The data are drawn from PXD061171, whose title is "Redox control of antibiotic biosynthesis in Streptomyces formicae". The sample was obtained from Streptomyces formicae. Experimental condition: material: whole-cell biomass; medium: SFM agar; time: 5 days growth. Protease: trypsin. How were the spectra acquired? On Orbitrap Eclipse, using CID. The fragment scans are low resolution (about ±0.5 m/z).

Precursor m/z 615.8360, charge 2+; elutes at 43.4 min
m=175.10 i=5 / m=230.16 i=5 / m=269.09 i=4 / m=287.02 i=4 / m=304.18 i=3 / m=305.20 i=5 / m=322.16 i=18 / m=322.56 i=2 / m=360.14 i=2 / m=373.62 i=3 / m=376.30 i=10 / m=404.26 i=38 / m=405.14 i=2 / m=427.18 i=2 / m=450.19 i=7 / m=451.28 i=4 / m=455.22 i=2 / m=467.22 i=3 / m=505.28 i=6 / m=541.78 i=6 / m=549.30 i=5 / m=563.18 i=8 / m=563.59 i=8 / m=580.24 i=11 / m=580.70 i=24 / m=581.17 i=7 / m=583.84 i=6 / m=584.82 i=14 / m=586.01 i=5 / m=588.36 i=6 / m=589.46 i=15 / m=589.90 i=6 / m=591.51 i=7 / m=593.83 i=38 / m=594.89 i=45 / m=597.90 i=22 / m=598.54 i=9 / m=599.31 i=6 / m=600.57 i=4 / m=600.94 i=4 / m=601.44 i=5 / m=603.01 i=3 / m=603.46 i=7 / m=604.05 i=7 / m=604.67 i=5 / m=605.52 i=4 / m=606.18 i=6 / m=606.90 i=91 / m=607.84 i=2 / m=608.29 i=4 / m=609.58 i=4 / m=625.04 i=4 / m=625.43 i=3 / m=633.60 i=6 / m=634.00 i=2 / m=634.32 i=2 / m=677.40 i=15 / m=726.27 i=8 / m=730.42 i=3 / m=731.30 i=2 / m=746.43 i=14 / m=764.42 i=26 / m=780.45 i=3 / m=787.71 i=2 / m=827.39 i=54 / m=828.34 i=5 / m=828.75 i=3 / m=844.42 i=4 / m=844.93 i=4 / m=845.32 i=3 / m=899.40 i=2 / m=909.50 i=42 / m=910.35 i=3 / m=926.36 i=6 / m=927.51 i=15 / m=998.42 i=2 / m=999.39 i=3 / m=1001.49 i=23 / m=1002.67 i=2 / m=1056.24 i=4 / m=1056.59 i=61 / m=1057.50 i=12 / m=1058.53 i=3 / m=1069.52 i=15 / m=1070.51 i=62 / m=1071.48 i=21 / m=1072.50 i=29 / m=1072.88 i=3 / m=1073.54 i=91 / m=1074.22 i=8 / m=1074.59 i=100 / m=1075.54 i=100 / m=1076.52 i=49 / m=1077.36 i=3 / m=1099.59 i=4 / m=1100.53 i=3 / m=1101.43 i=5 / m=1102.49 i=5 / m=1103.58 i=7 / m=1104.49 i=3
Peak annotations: 175.10 y1 +R | 304.18 y2 +E | 467.22 y3 +Y | 726.27 y6 +TAS | 827.39 y7 +T | 404.26 b1 +(tmtpro)-V | 505.28 b2 +T | 677.40 b4 +TA | 764.42 b5 +S | 927.51 b6 +Y | 1056.59 b7 +E | 450.19 y3-NH3 | 608.29 y5-NH3 | 588.36 b3-H2O | 746.43 b5-H2O | 909.50 b6-H2O | 376.30 a1 | 606.90 precursor-H2O^2 | 405.14 b1 iso1 | 828.34 y7 iso1 | 910.35 b6-H2O iso1 | 1057.50 b7 iso1
Proposed sequence: (tmtpro)-VTTASYER (99%)
Mods: a TMTpro tag on the N-terminus
Chemical formula: C47[13C]7H88N12[15N]2O18
Matched intensity: 31%
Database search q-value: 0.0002
Protein: Aminopeptidase N (KY5_2765, A0A291Q8I6)
Measured neutral mass: 1229.657 Da
Residues whose order the peaks leave open: T3-A4